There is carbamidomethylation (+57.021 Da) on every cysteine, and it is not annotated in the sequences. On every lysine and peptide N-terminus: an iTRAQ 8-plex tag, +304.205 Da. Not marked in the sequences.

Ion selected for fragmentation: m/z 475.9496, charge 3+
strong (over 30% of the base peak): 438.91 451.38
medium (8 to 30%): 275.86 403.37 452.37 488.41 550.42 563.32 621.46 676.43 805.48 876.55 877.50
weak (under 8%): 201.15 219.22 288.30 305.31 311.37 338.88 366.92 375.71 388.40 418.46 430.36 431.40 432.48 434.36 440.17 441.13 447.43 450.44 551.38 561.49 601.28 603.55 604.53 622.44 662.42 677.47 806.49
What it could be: {"EEIEAVK": "leaning", "EELEAVK": "doubtful"}
Observed mass: 1424.827 Da
Peak annotations (best match):
  275.86 y2^2
  311.37 y3^2
  375.71 y4^2
  403.37 b4^2
  438.91 b5^2
  451.38 y1
  452.37 y1 M+1
  550.42 y2
  551.38 y2 M+1
  563.32 b2
  603.55 y3-H2O
  604.53 y3-NH3
  621.46 y3
  622.44 y3 M+1
  676.43 b3
  677.47 b3 M+1
  805.48 b4
  806.49 b4 M+1
  876.55 b5
  877.50 b5 M+1

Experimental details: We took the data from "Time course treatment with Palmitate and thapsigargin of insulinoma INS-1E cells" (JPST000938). Organism: Rattus rattus. Conditions of this sample: material: INS-1E insulinoma cells; strain: INS-1E. Cleaved with trypsin. The instrument in this experiment was LTQ Orbitrap Velos; ions were fragmented by CID. The fragment scans are low resolution (about ±0.5 m/z).